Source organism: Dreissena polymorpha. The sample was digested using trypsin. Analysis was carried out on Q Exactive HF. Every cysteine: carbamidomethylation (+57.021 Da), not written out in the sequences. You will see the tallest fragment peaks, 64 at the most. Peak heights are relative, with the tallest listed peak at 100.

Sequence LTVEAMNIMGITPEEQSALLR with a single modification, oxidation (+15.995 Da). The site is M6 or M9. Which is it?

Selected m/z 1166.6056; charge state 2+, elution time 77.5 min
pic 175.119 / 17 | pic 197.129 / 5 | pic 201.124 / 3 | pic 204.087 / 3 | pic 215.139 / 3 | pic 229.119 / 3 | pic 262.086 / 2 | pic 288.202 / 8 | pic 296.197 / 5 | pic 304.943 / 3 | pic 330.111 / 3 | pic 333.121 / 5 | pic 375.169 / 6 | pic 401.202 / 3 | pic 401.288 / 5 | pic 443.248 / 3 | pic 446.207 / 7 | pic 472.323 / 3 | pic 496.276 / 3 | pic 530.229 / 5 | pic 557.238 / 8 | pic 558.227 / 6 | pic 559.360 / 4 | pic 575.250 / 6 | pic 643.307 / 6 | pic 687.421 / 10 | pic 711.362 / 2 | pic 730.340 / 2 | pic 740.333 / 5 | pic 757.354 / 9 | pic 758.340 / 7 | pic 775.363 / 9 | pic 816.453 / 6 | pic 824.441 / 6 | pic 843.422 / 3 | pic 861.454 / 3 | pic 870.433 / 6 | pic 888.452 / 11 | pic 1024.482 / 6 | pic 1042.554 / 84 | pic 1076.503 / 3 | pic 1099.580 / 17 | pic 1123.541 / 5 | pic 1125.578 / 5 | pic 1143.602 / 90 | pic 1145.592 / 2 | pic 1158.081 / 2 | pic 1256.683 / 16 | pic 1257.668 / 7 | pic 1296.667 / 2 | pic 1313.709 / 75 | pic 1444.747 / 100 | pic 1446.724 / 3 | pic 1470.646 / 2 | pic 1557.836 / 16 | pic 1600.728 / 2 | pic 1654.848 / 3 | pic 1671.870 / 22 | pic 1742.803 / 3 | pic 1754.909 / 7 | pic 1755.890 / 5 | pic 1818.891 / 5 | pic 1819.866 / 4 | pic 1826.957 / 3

site: M6 | peptide: LTVEAM[Oxidation]NIMGITPEEQSALLR. When tested against y13 at 1444.747, y14 at 1557.836 and y15 at 1671.870, the placement at M6 holds and the placement at M9 does not.

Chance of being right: 0.90
Annotation:
y1: 175.119
y2: 288.202
y3: 401.288
y4: 472.323
y5: 559.360
y6: 687.421
y7: 816.453
y9: 1042.554
y10: 1143.602
y11: 1256.683
y12: 1313.709
y13: 1444.747
y14: 1557.836
y15: 1671.870
y16: 1818.891
b2: 215.139
b4: 443.248
b7: 775.363
b8: 888.452
b10: 1076.503
y10-H2O: 1125.578
y12-NH3: 1296.667
y15-NH3: 1654.848
y16-CH4SO: 1754.909
b2-H2O: 197.129
b3-H2O: 296.197
b5-H2O: 496.276
b6-H2O: 643.307
b7-H2O: 757.354
b7-NH3: 758.340
b8-H2O: 870.433
precursor-NH3++: 1158.081
TV internal: 201.124
VE internal: 229.119
M[Oxidation]N internal: 262.086
AM[Oxidation]N internal: 333.121
M[Oxidation]NI internal: 375.169
TVEA internal: 401.202
AM[Oxidation]NI internal: 446.207